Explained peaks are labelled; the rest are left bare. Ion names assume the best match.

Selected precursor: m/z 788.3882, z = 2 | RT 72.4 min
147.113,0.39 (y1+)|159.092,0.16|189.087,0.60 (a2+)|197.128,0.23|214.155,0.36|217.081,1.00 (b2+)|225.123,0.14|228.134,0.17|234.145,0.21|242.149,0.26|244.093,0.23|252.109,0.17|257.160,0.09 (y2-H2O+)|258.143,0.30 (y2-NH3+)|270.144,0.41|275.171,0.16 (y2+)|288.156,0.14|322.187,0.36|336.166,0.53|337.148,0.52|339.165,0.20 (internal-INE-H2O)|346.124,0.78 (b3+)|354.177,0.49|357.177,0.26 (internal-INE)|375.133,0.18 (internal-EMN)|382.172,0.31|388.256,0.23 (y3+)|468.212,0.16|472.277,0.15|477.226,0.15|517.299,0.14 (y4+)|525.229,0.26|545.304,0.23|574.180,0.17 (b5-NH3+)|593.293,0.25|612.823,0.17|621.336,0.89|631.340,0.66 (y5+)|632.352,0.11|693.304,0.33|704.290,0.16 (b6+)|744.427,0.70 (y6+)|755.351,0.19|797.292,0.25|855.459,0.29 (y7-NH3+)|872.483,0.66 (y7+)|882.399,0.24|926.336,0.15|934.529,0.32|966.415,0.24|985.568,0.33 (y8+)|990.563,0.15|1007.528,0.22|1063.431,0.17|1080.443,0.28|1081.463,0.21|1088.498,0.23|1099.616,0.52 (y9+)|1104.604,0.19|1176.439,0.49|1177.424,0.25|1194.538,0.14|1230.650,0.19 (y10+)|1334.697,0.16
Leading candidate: SEEMNLQINELQK
P(correct): 0.99
Mods: none; Monoisotopic mass: 1574.7610 Da; Mass error: +0.5 ppm; Matched intensity: 42%; Measured neutral mass: 1574.762 Da; Order taken from the database: S1-E2

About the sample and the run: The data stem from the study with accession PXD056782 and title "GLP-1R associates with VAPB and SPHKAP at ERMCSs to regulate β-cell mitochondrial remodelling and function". The sample derives from Rattus norvegicus. The study asks how the activated GLP-1 receptor in pancreatic beta cells links to mitochondrial remodelling. Anti-FLAG co-immunoprecipitates from rat INS-1 832/3 cells stably expressing SNAP/FLAG-tagged human GLP-1R were analysed by label-free LC-MS/MS to define receptor interactors under vehicle versus brief agonist stimulation. Experimental condition: material: beta cell line (insulinoma cells); extract: anti-FLAG co-immunoprecipitate, on-bead tryptic digest. Proteins were cut into peptides with trypsin. Fragmentation: HCD; instrument: Q Exactive.